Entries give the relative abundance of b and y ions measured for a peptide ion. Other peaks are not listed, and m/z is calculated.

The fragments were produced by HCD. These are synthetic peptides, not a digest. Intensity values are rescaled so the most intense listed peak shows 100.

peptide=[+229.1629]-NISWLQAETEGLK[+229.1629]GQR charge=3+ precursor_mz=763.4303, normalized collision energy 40
175.119  57 y1
303.178  7 y2
344.213  87 b1
360.199  16 y3
415.774  2 y5++
444.285  37 y6++
457.297  52 b2
508.806  5 y7++
544.329  100 b3
559.330  34 y8++
659.370  12 y10++
717.457  9 y4
723.399  9 y11++
730.409  94 b4
779.941  14 y12++
830.541  5 y5
843.493  53 b5
872.981  7 y13++
887.562  30 y6
916.497  16 y14++
971.551  24 b6
973.039  4 y15++
1016.605  19 y7
1042.588  14 b7
1057.586  19 b15++
1117.653  30 y8
1171.631  12 b8
1246.695  20 y9
1272.679  9 b9
1317.732  32 y10
1401.721  6 b10
1445.791  19 y11
1458.743  3 b11
1558.875  13 y12

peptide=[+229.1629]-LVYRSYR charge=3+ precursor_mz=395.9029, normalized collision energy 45
175.119  80 y1
338.182  15 y2
343.254  100 b1
372.693  2 y5++
381.247  5 b4++
422.227  6 y6++
425.214  25 y3
442.323  29 b2
605.386  4 b3

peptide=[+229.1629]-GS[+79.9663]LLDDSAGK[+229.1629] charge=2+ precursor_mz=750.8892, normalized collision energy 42
287.192  98 b1
376.276  56 y1
433.297  77 y2
454.190  13 b2
504.334  32 y3
567.274  1 b3
591.366  100 y4
680.358  3 b4
706.393  50 y5
821.420  26 y6
910.412  2 b6
934.504  13 y7
1047.588  8 y8

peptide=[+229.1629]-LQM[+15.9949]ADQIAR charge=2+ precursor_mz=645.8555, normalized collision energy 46
175.119  100 y1
246.156  17 y2
343.254  71 b1
359.240  10 y3
471.313  52 b2
487.299  94 y4
602.326  9 y5
618.348  5 b3
673.363  17 y6
689.385  2 b4
804.412  4 b5
932.471  1 b6

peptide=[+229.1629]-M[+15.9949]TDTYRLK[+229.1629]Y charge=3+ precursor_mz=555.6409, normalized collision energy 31
182.081  1 y1
377.206  1 b1
404.766  1 y4++
486.297  4 y5++
507.250  2 b6++
536.821  100 y6++
539.339  11 y2
593.280  13 b3
594.335  34 y7++
644.859  9 y8++
652.423  11 y3
694.328  4 b4

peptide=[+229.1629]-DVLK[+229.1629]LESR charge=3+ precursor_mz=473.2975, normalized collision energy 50
175.119  60 y1
262.151  80 y2
345.197  100 b1
391.194  6 y3
444.266  65 b2
457.807  25 b4++
504.278  10 y4
514.349  1 b5++
537.348  2 y7++
557.350  36 b3

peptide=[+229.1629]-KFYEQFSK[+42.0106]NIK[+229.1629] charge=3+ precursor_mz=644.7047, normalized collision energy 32
334.702  2 b3++
376.276  100 y1
387.258  7 y4++
399.223  10 b4++
430.774  4 y5++
463.253  4 b5++
489.360  58 y2
505.334  37 b2
536.787  7 b6++
603.403  65 y3
668.397  30 b3
773.508  19 y4
797.440  24 b4
860.540  27 y5
925.498  22 b5
1007.609  8 y6
1072.567  7 b6
1135.667  2 y7
1159.599  8 b7